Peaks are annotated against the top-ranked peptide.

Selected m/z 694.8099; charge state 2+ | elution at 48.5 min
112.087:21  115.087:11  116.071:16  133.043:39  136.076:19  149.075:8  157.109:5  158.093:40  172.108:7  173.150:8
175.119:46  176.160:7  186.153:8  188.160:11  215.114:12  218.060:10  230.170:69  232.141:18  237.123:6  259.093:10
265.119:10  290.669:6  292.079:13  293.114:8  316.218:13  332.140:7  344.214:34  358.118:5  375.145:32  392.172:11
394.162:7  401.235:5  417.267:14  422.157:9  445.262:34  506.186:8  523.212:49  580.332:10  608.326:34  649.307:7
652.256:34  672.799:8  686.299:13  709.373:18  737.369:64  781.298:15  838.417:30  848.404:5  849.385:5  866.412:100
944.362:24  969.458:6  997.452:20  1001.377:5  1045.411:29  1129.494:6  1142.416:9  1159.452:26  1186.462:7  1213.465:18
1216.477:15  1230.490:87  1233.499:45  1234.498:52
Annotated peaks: Imm-R-NH3 (112.09) | Imm-C(cam) (133.04) | Imm-Y (136.08) | y1-H2O (157.11) | y1-NH3 (158.09) | y1 (175.12) | y2-NH3 (215.11) | int. C[Carbamidomethyl]G (218.06) | whole tag (230.17) | y2 (232.14) | int. TY-CO (237.12) | int. EE (259.09) | int. TY (265.12) | int. MC[Carbamidomethyl] (292.08) | int. YE (293.11) | a1 (316.22) | b1 (344.21) | y3-NH3 (375.15) | y3 (392.17) | int. TYE (394.16) | a2 (417.27) | int. YEE (422.16) | b2 (445.26) | y4-NH3 (506.19) | y4 (523.21) | a3 (580.33) | b3 (608.33) | y5 (652.26) | prec-NH3(2+) (686.30) | a4 (709.37) | b4 (737.37) | y6 (781.30) | a5 (838.42) | b5-H2O (848.40) | b5-NH3 (849.39) | b5 (866.41) | y7 (944.36) | a6 (969.46) | b6 (997.45) | y8 (1045.41)
Interpretation: [TMT6plex]-NTYEEMC[Carbamidomethyl]GR (confidence 0.99)
PTMs: a TMT 6/10/11-plex tag on the N-terminus and carbamidomethylation on C7; Molecular formula: C53[13C]4H90N15[15N]O20S2; Calculated mass: 1387.6063 Da; Intensity explained: 71%; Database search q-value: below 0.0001; Species: Drosophila melanogaster; Residues the ladder does not order: none

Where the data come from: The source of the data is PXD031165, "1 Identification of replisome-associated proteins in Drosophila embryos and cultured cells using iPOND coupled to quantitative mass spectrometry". Sampled organism(s): Drosophila melanogaster. Recorded for this sample: extract: iPOND streptavidin pull-down of EdU-labelled nascent chromatin; multiplexed conditions: EdU pulse and thymidine chase replicates. Peptides were generated by digestion with trypsin. Fragmentation technique: HCD.